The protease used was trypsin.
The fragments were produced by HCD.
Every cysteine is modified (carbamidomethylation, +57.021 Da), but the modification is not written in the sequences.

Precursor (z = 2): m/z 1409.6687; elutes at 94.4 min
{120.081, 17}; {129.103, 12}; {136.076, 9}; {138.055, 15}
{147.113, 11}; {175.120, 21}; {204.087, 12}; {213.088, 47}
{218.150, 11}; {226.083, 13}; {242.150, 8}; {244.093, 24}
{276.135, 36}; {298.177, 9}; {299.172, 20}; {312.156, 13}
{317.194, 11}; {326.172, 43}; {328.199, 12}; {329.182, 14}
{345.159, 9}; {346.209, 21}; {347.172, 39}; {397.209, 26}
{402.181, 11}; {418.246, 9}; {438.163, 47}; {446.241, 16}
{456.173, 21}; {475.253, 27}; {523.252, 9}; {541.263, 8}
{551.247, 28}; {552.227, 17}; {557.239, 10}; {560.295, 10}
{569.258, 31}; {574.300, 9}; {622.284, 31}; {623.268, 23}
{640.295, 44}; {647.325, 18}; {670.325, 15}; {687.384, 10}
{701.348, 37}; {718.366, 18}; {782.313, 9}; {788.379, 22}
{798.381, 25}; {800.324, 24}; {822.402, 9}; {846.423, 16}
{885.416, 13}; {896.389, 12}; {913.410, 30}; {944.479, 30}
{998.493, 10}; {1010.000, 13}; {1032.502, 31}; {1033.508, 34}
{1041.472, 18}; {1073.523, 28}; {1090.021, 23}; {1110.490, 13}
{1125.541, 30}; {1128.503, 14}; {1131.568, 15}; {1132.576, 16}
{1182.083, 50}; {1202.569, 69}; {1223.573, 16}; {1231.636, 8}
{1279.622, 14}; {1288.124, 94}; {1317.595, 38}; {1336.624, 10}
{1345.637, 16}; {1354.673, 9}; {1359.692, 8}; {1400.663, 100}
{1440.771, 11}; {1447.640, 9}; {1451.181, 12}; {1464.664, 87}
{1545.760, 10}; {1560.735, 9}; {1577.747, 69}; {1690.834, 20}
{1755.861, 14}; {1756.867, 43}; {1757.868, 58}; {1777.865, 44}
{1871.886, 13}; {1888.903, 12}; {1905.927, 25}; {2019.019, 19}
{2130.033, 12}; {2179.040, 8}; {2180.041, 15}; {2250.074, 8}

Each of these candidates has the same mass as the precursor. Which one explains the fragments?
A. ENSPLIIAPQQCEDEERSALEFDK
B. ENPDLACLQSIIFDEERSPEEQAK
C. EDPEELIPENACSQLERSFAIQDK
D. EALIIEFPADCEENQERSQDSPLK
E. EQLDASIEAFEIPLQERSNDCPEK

ENPDLACLQSIIFDEERSPEEQAK (B).

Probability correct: 99%
Peaks accounted for:
147.113	y1 +K
218.150	y2 +A
346.209	y3 +Q
475.253	y4 +E
701.348	y6 +PE
788.379	y7 +S
944.479	y8 +R
1073.523	y9 +E
1202.569	y10 +E
1317.595	y11 +D
1464.664	y12 +F
1577.747	y13 +I
1690.834	y14 +I
1777.865	y15 +S
1905.927	y16 +Q
2019.019	y17 +L
1010.000	y17++
2179.040	y18 +C
1090.021	y18++
2250.074	y19 +A
1125.541	y19++
1182.083	y20++ +L
1288.124	y22++ +PD
244.093	b2 +EN
456.173	b4 +PD
569.258	b5 +L
640.295	b6 +A
800.324	b7 +C
913.410	b8 +L
1041.472	b9 +Q
1128.503	b10 +S
1354.673	b12 +II
1336.624	b23++
129.103	y1-H2O
328.199	y3-H2O
329.182	y3-NH3
1447.640	y12-NH3
1888.903	y16-NH3
1279.622	y22-NH3++
226.083	b2-H2O
438.163	b4-H2O
551.247	b5-H2O
552.227	b5-NH3
622.284	b6-H2O
623.268	b6-NH3
782.313	b7-H2O
896.389	b8-NH3
1110.490	b10-H2O
1223.573	b11-H2O
541.263	a5
885.416	a8
1400.663	prec-H2O++
213.088	internal PD
242.150	internal LQ
326.172	internal PDL
345.159	internal LAC
397.209	internal PDLA
402.181	internal CLQ
557.239	internal PDLAC
670.325	internal PDLACL
120.081	imm(F)
2180.041	y18 M+1